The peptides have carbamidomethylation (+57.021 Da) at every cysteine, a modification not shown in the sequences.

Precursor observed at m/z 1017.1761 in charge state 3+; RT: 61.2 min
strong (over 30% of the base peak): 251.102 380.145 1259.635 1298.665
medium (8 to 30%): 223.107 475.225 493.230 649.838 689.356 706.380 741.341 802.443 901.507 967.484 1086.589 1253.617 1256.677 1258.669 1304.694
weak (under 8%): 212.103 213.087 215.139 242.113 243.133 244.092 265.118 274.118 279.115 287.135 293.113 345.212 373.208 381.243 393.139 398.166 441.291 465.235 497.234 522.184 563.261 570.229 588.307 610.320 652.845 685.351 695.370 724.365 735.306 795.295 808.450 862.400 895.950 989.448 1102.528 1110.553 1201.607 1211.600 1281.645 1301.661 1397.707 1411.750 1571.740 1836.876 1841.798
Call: M(ox)VRAAASSSPERSYELPDGQVITIGNER
ID confidence: 0.90
Formula: C127H209N39O46S
Calculated mass: 3048.4935 Da
Error: +4.3 ppm
Matched intensity: 54%
Bonds covered: 10 of 27
From protein: Beta-actin-like protein 2 (ACTBL2, Q562R1)
Protein positions: 228-255
Observed mass: 3048.506 Da
Order not shown by the fragments: M1-R12, S13-E15, G19-Q20, G25-R28
Matched peaks:
y4 475.23
y5 588.31
y6 689.36
y7 802.44
y8 901.51
y10 1086.59
y11 1201.61
y12 1298.67
y12++ 649.84
y13 1411.75
y13++ 706.38
y16++ 895.95
y2-NH3 287.14
y12-NH3 1281.65
internal-PD 213.09
internal-IT 215.14
internal-SY-CO 223.11
internal-EL 243.13
internal-NE 244.09
internal-SY 251.10
internal-YE-CO 265.12
internal-YE 293.11
internal-SYE 380.15
internal-PDGQ 398.17
internal-SYEL 493.23
internal-PDGQV 497.23
internal-PDGQVI 610.32

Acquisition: The sample under study is from Homo sapiens. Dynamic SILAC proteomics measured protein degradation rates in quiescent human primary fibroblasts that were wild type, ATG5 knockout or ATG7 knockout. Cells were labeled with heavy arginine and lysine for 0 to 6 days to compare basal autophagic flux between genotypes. Sample details: strain: HCA2-hTert; material: primary fibroblasts; genotype: ATG7 knockout; treatment: heavy SILAC labeling (13C6 Arg, 13C6 Lys); time: 2 days of labeling; medium: SILAC MEM with 15% dialyzed FBS; setting: confluent quiescent culture. Tandem mass spectra were obtained by HCD.